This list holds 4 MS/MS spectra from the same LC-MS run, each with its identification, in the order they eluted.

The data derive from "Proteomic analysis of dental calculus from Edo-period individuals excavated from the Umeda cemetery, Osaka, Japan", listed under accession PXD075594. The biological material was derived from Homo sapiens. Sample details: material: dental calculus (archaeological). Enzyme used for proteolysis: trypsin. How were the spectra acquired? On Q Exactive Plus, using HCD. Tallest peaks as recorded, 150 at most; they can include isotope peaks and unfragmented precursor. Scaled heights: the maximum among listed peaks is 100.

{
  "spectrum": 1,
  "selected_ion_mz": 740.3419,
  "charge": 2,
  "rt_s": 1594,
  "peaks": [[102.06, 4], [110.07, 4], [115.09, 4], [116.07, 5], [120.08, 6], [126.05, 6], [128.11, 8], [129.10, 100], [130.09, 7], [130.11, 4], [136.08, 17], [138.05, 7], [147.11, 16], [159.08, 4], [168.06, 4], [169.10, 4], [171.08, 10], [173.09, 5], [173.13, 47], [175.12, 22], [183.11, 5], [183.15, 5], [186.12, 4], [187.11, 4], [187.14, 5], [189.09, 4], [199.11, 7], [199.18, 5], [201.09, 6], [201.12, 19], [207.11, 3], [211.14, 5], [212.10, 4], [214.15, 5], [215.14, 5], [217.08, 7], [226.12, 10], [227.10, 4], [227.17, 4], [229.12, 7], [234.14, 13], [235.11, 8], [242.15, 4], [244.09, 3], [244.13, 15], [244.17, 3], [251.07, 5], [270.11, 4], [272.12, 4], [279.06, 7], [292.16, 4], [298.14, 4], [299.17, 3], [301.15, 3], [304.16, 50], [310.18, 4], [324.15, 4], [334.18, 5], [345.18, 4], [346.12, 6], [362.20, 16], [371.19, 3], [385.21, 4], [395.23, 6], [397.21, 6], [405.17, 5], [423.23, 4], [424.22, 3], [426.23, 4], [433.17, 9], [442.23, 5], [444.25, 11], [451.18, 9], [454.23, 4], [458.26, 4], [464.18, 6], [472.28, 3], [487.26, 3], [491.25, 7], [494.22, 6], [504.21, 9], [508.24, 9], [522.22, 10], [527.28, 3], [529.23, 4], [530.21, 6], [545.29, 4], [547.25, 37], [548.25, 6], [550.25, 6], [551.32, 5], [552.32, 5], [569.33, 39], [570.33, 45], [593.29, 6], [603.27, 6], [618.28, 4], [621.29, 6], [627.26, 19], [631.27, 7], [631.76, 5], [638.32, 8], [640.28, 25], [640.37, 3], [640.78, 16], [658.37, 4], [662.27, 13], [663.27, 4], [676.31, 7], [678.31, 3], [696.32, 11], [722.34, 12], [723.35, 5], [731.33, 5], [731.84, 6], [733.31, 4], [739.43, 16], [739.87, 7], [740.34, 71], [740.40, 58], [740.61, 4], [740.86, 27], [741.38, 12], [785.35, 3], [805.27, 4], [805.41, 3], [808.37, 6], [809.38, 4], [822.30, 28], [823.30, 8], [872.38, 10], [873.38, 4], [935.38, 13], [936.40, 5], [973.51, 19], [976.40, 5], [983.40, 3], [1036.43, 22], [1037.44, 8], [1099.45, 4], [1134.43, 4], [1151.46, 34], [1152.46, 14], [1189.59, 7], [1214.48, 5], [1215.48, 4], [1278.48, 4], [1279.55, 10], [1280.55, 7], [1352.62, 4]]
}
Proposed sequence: SIKDTIC[Carbamidomethyl]N[Deamidated]QDER
Posterior probability: 0.99
Close rivals: n/a
Chemical formula: C58H98N18O25S; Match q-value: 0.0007; Neutral mass: 1478.669 Da; Order taken from the database: S1-I2, Q9-D10
Identified fragments:
  175.12 y1 +R
  304.16 y2 +E
  547.25 y4 +QD
  662.27 y5 +N[Deamidated]
  822.30 y6 +C[Carbamidomethyl]
  935.38 y7 +I
  1036.43 y8 +T
  1151.46 y9 +D
  1279.55 y10 +K
  640.28 y10++
  201.12 b2 +SI
  444.25 b4 +KD
  545.29 b5 +T
  658.37 b6 +I
  529.23 y4-H2O
  530.21 y4-NH3
  805.27 y6-NH3
  1134.43 y9-NH3
  631.27 y10-H2O++
  631.76 y10-NH3++
  183.11 b2-H2O
  426.23 b4-H2O
  527.28 b5-H2O
  173.13 a2
  731.33 p-H2O++
  740.34 p++
  345.18 internal-KDT
  458.26 internal-IKDT
  102.06 E immonium
  548.25 y4 13C
  640.78 y10++ 13C
  663.27 y5 13C
  823.30 y6 13C
  1037.44 y8 13C
  1152.46 y9 13C
  1280.55 y10 13C

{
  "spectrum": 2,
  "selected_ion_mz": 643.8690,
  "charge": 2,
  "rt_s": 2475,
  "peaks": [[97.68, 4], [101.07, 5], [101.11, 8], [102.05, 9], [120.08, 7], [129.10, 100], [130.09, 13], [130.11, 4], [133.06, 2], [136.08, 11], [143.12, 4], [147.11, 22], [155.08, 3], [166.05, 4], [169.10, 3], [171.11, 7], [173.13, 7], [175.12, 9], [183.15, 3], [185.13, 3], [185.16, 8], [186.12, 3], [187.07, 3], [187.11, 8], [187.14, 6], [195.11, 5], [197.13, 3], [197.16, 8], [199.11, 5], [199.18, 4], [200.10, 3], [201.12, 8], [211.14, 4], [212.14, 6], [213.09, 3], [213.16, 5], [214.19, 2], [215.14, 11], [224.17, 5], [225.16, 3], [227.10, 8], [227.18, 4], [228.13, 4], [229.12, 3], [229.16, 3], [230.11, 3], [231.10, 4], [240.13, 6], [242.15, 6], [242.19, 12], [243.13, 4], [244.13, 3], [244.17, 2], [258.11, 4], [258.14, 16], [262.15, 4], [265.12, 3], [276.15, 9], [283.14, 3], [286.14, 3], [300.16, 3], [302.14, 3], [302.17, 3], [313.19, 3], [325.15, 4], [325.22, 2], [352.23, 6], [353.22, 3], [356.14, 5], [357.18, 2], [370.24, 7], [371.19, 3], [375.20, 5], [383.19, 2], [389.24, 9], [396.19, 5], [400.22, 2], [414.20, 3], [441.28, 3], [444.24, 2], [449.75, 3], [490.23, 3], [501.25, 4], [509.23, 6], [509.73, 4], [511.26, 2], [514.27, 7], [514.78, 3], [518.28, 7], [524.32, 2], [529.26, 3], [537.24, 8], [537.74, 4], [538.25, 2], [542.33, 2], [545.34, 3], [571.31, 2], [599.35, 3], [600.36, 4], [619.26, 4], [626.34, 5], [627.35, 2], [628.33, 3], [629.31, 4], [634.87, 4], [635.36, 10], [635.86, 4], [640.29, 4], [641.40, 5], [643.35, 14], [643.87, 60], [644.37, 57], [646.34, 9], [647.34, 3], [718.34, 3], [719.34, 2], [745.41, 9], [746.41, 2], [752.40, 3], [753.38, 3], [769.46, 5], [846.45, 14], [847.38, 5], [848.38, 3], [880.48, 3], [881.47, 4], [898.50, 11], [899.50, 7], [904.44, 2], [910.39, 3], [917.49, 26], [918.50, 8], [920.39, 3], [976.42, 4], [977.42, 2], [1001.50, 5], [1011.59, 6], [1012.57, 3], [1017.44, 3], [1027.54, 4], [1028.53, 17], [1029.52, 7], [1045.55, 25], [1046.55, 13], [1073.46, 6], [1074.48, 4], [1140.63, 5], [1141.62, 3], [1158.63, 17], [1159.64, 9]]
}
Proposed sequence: KLQATVQELQ[Deamidated]K
Posterior probability: 0.99
Close rivals: n/a
Chemical formula: C56H99N15O19; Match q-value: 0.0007; Neutral mass: 1285.723 Da; Order taken from the database: none
Identified fragments:
  147.11 y1 +K
  276.15 y2 +Q[Deamidated]
  389.24 y3 +L
  518.28 y4 +E
  646.34 y5 +Q
  745.41 y6 +V
  846.45 y7 +T
  917.49 y8 +A
  1045.55 y9 +Q
  1158.63 y10 +L
  242.19 b2 +KL
  370.24 b3 +Q
  441.28 b4 +A
  542.33 b5 +T
  641.40 b6 +V
  769.46 b7 +Q
  898.50 b8 +E
  449.75 b8++
  1011.59 b9 +L
  1140.63 b10 +Q[Deamidated]
  129.10 y1-H2O
  130.09 y1-NH3
  258.14 y2-H2O
  501.25 y4-NH3
  628.33 y5-H2O
  629.31 y5-NH3
  1027.54 y9-H2O
  1028.53 y9-NH3
  514.27 y9-H2O++
  571.31 y10-NH3++
  224.17 b2-H2O
  225.16 b2-NH3
  352.23 b3-H2O
  353.22 b3-NH3
  524.32 b5-H2O
  880.48 b8-H2O
  881.47 b8-NH3
  101.11 a1
  214.19 a2
  634.87 p-H2O++
  635.36 p-NH3++
  643.87 p++
  173.13 internal-TV-CO
  200.10 internal-QA
  201.12 internal-TV
  215.14 internal-EL-CO
  228.13 internal-VQ
  230.11 internal-QE-CO
  242.15 internal-LQ
  243.13 internal-EL
  258.11 internal-QE
  313.19 internal-LQA
  357.18 internal-VQE
  371.19 internal-QEL
  400.22 internal-QATV
  101.07 Q immonium
  102.05 E immonium
  130.11 y1-H2O 13C
  514.78 y9-H2O++ 13C
  635.86 p-NH3++ 13C
  644.37 p++ 13C
  647.34 y5 13C
  746.41 y6 13C
  899.50 b8 13C
  918.50 y8 13C
  1046.55 y9 13C
  1159.64 y10 13C

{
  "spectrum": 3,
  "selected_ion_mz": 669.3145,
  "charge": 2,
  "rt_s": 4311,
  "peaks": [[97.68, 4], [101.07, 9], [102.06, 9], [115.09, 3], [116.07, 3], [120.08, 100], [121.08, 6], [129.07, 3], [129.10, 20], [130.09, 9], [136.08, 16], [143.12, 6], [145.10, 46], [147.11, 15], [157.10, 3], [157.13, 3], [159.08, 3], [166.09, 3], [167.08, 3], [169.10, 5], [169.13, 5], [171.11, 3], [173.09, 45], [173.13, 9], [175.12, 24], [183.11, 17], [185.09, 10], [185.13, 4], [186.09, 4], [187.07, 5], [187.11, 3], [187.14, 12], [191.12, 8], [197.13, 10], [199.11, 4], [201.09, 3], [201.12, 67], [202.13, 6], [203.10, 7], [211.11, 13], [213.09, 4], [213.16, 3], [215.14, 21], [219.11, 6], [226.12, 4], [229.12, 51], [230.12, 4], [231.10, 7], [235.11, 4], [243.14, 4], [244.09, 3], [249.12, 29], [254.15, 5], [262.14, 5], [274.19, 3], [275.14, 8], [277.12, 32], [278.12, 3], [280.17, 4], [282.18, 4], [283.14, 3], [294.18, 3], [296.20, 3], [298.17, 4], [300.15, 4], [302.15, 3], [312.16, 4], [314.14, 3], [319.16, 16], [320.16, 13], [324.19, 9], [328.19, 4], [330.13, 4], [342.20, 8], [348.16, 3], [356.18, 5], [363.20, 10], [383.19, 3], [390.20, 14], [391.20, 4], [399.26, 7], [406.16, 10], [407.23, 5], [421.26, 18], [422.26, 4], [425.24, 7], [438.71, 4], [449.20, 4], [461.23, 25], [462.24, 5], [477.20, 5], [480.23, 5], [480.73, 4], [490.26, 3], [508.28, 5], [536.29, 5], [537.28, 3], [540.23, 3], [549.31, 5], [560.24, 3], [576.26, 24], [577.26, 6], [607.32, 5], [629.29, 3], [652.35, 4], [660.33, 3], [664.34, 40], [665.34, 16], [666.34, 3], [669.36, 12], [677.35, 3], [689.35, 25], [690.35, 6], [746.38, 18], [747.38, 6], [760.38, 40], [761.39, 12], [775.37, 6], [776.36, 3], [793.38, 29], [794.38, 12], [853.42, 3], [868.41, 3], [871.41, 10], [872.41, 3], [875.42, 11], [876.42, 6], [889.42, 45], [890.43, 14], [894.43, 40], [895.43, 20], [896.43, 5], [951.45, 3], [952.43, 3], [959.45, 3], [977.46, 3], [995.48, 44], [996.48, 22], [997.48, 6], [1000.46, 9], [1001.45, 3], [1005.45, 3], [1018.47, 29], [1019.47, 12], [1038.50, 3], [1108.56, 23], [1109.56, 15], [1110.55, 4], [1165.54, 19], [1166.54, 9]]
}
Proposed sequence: TAFQ[Deamidated]EALDAAGDK
Posterior probability: 0.99
Close rivals: n/a
Chemical formula: C57H88N14O23; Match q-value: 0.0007; Neutral mass: 1336.614 Da; Order taken from the database: T1-A2
Identified fragments:
  147.11 y1 +K
  262.14 y2 +D
  319.16 y3 +G
  390.20 y4 +A
  461.23 y5 +A
  576.26 y6 +D
  689.35 y7 +L
  760.38 y8 +A
  889.42 y9 +E
  1018.47 y10 +Q[Deamidated]
  1165.54 y11 +F
  173.09 b2 +TA
  449.20 b4 +FQ[Deamidated]
  129.10 y1-H2O
  130.09 y1-NH3
  871.41 y9-H2O
  1000.46 y10-H2O
  302.15 b3-H2O
  145.10 a2
  244.09 internal-AGD
  300.15 internal-ALD
  330.13 internal-Q[Deamidated]EA
  348.16 internal-AFQ[Deamidated]
  406.16 internal-FQ[Deamidated]E
  477.20 internal-AFQ[Deamidated]E
  102.06 E immonium
  120.08 F immonium
  121.08 F immonium 13C
  462.24 y5 13C
  577.26 y6 13C
  690.35 y7 13C
  761.39 y8 13C
  872.41 y9-H2O 13C
  890.43 y9 13C
  1019.47 y10 13C
  1166.54 y11 13C

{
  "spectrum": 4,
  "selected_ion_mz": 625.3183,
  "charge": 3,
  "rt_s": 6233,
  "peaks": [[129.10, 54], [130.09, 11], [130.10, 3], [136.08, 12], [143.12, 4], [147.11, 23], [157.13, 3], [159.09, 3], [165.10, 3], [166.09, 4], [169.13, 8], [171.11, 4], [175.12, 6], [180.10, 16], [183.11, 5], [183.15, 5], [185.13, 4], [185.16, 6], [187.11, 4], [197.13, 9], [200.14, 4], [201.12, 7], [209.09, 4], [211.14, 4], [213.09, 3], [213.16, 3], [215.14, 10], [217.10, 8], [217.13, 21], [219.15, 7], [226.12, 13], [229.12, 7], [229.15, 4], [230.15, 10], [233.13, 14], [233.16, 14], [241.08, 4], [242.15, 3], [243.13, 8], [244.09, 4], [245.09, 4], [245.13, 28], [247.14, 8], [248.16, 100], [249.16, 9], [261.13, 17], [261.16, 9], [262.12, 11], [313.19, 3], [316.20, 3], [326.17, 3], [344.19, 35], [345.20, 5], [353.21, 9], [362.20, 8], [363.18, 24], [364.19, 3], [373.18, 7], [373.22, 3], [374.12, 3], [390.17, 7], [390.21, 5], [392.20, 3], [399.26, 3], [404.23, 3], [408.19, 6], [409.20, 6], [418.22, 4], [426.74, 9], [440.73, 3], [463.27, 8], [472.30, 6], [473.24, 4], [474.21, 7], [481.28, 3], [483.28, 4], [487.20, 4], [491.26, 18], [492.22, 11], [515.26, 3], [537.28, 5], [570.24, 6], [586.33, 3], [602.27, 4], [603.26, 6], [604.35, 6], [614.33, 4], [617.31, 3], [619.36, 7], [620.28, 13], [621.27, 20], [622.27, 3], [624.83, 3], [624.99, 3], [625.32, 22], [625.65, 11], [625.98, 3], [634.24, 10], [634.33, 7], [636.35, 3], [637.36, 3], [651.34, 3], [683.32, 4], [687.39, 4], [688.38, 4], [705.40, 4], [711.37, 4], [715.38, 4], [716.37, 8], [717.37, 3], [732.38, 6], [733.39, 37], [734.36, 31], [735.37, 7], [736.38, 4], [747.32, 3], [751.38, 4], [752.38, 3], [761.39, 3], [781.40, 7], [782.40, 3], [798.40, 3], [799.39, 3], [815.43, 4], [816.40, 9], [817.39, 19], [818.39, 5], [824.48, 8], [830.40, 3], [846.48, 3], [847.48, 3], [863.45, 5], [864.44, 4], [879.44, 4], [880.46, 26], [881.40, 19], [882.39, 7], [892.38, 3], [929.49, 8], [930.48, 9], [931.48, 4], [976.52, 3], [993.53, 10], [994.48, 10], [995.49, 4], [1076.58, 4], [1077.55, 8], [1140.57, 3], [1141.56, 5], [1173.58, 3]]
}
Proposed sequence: FNKPFVFLM[Oxidation]IEQ[Deamidated]N[Deamidated]TK
Posterior probability: 0.98
Close rivals: n/a
Chemical formula: C88H132N18O25S; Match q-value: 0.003; Neutral mass: 1872.933 Da; Order taken from the database: F1-N2, P4-F5
Identified fragments:
  147.11 y1 +K
  248.16 y2 +T
  363.18 y3 +N[Deamidated]
  492.22 y4 +Q[Deamidated]
  621.27 y5 +E
  734.36 y6 +I
  881.40 y7 +M[Oxidation]
  994.48 y8 +L
  1141.56 y9 +F
  262.12 b2 +FN
  390.21 b3 +K
  634.33 b5 +PF
  733.39 b6 +V
  880.46 b7 +F
  440.73 b7++
  1140.57 b9 +LM[Oxidation]
  129.10 y1-H2O
  130.09 y1-NH3
  230.15 y2-H2O
  474.21 y4-H2O
  603.26 y5-H2O
  817.39 y7-CH4SO
  930.48 y8-CH4SO
  798.40 y13-NH3++
  245.09 b2-NH3
  373.18 b3-NH3
  617.31 b5-NH3
  715.38 b6-H2O
  716.37 b6-NH3
  863.45 b7-NH3
  976.52 b8-NH3
  705.40 a6
  625.32 p+++
  344.19 internal-PFV
  373.22 internal-KPF
  374.12 internal-EQ[Deamidated]N[Deamidated]
  390.17 internal-M[Oxidation]IE
  408.19 internal-FLM[Oxidation]
  487.20 internal-IEQ[Deamidated]N[Deamidated]
  491.26 internal-PFVF
  604.35 internal-PFVFL
  751.38 internal-PFVFLM[Oxidation]
  130.10 y1-H2O 13C
  249.16 y2 13C
  345.20 internal-PFV 13C
  364.19 y3 13C
  622.27 y5 13C
  625.65 p+++ 13C
  625.98 p+++ 13C2
  717.37 b6-NH3 13C
  752.38 internal-PFVFLM[Oxidation] 13C
  818.39 y7-CH4SO 13C
  931.48 y8-CH4SO 13C